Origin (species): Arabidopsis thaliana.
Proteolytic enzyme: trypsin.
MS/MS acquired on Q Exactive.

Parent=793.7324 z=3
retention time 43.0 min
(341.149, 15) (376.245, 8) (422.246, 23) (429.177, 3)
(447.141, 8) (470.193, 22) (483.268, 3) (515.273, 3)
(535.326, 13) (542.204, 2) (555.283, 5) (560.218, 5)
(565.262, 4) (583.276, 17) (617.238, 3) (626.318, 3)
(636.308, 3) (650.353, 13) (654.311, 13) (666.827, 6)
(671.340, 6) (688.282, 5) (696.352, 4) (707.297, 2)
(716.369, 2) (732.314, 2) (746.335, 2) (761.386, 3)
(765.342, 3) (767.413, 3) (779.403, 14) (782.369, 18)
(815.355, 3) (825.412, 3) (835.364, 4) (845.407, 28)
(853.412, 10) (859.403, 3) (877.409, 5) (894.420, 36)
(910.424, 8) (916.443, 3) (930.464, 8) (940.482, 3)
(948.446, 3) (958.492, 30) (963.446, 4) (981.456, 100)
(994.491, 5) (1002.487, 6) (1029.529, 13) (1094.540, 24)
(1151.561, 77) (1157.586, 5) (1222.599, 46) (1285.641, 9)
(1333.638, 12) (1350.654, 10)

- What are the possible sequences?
  VYLPQDELAQAGLSDEDIFAGK [99%]

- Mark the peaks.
  981.456: y9; 1151.561: y11; 1222.599: y12; 894.420: y8; 958.492: b8; 845.407: b7; 1094.540: y10; 422.246: y4; 470.193: internal-PQDE; 583.276: internal-PQDEL; 341.149: internal-PQD; 779.403: y7; 654.311: internal-PQDELA; 1029.529: b9; 650.353: y6; 535.326: y5; 1333.638: y13-NH3; 1350.654: y13; 1285.641: b12; 447.141: internal-SDED; 1002.487: y19^2; 666.827: y13-H2O^2; 1157.586: b10; 963.446: y9-H2O; 940.482: b8-H2O; 761.386: y7-H2O; 716.369: b6

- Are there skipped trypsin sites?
  Missed cleavages: none.

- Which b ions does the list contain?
  b6, b7, b8, b9, b10 and b12.

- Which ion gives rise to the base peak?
  At m/z 981.456: y9, corresponding to the last 9 residues (SDEDIFAGK), charge 1+.

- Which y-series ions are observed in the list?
  y4, y5, y6, y7, y8, y9, y10, y11, y12, y13 and y19.